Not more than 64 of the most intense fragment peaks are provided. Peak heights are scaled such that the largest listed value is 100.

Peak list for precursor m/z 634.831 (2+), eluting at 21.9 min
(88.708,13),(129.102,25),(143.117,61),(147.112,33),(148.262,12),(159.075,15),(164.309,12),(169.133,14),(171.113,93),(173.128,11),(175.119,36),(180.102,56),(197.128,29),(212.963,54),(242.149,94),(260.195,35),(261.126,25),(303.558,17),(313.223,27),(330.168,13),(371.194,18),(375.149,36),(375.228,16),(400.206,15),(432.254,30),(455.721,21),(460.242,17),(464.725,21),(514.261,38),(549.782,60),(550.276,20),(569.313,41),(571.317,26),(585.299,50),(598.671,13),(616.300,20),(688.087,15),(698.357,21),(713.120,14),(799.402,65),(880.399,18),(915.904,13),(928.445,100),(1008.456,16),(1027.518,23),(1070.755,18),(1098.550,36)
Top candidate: VAAVETEHGSIR
Probability: 99%
PTMs: none | Elemental formula: C53H89N17O19 | Precursor neutral mass: 1267.647 Da
Assignments:
mz,ion
175.119,y1
432.254,y4
569.313,y5
698.357,y6
799.402,y7
400.206,y7(2+)
928.445,y8
464.725,y8(2+)
1027.518,y9
514.261,y9(2+)
1098.550,y10
549.782,y10(2+)
585.299,y11(2+)
171.113,b2
242.149,b3
455.721,y8-H2O(2+)
143.117,a2
371.194,int AAVE

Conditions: Source species: Bos taurus. Experimental condition: strain: German Holstein; material: kidney cortex and medulla; medium: total mixed ration, 15% crude protein. Peptides were produced with trypsin as the protease. The instrument in this experiment was Q Exactive HF.